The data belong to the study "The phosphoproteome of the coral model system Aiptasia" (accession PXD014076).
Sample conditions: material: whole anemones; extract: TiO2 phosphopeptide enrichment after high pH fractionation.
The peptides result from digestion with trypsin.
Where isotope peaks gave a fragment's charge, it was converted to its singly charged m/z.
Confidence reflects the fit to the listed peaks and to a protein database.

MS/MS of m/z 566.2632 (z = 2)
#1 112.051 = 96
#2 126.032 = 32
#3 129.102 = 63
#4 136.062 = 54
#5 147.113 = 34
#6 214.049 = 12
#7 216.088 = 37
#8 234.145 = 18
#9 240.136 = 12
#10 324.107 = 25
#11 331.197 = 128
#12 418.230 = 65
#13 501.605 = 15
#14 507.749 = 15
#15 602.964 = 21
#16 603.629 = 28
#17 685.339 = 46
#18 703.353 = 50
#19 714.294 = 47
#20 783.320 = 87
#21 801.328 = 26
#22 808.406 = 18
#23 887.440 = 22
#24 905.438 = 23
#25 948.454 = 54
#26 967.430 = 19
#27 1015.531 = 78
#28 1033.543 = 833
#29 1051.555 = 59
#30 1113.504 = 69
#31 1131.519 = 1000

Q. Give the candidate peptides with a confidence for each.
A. RS[Phospho]GSFVSPSK (prob. 0.90); or RSGS[Phospho]FVSPSK (prob. 0.05)

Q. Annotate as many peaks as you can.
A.
129.102,y1-H2O
147.113,y1
234.145,y2
324.107,b2
331.197,y3
418.230,y4
703.353,b7-H3PO4
714.294,b6
783.320,b7-H2O
801.328,b7
887.440,b9-H3PO4
1131.519,precursor

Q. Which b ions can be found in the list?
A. b2, b6 and b7.